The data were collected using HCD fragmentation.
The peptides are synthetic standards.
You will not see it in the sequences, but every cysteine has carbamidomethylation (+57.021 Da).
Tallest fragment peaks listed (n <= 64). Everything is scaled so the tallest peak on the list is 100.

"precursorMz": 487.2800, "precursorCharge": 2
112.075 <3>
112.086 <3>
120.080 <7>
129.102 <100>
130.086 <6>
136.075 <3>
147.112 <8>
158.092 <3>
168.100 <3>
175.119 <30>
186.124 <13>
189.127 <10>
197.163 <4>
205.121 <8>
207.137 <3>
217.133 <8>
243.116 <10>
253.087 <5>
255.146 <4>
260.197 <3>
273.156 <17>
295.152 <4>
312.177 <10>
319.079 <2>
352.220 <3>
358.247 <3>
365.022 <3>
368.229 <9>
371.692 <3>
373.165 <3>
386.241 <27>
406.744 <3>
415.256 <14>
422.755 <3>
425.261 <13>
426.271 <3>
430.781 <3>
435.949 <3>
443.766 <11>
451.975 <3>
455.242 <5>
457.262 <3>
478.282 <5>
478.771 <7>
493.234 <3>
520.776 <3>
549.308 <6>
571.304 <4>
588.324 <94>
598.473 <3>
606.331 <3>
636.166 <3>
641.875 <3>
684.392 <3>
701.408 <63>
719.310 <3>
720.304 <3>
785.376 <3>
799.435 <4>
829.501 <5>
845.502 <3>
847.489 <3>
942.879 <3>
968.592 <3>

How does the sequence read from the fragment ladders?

Precursor neutral mass is 972.545 Da (m/z 487.2800, charge state 2+).

Reading the y ions from the C-terminus, with water plus a proton (19.018) as the start:
y1 175.119: +156.101 = R
y2 312.177: +137.058 = H
y3 425.261: +113.084 = L/I
y4 588.324: +163.063 = Y
y5 701.408: +113.084 = L/I
y6 829.501: +128.093 = K
Intact peptide (MH+) less the final y ion: 144.05 = a gap consistent with G + S

Stepping through the b ions from the N-terminus, beginning from a proton (1.007):
b? 273.156: +272.149 = residues left unassigned
b? 386.241: +113.085 = L/I
b? 549.308: +163.067 = Y
b? 799.435: +250.127 = a gap consistent with H + L/I
Gap from the last b ion to MH+ - H2O: 156.11 = R

Together the steps give [144.05]KLYLHR, with each open stretch written as its mass. Any L could be I.

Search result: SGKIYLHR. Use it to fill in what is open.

The gap of 144.05 is SG, calculated 144.053.
Its calculated mass is 972.550 Da, and the precursor gives 972.545.

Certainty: 99%
Interpreted peaks: 588.324: y4+; 701.408: y5+; 175.119: y1+; 386.241: b4+; 273.156: b3+; 415.256: y6++; 186.124: internal GK; 425.261: y3+; 443.766: y7++; 312.177: y2+; 368.229: b4-H2O+; 478.771: p-NH3++; 549.308: b5+; 829.501: y6+; 478.282: p-H2O++; 255.146: b3-H2O+; 799.435: b7+; 295.152: y2-NH3+; 571.304: y4-NH3+; 112.086: Imm-R-NH3; 358.247: a4+; 158.092: y1-NH3+; 406.744: y6-NH3++; 136.075: Imm-Y